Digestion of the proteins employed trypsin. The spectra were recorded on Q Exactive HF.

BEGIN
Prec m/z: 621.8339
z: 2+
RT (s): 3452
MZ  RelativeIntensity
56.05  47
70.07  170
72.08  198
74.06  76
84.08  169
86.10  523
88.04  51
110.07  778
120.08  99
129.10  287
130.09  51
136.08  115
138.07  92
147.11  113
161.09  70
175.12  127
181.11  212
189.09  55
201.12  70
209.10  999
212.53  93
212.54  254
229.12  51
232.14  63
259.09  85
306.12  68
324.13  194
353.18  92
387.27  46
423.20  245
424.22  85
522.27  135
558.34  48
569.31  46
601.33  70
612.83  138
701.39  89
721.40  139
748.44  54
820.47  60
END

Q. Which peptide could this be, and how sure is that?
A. HADVVYNLVGR
Reliability: confident

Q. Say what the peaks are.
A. {"72.08": "Imm-V", "86.10": "Imm-L/I", "88.04": "Imm-D", "110.07": "Imm-H", "136.08": "Imm-Y", "175.12": "y1", "181.11": "a2", "209.10": "b2", "232.14": "y2", "306.12": "b3-H2O", "324.13": "b3", "423.20": "b4", "522.27": "b5", "558.34": "y5", "612.83": "precursor-H2O++", "721.40": "y6", "820.47": "y7"}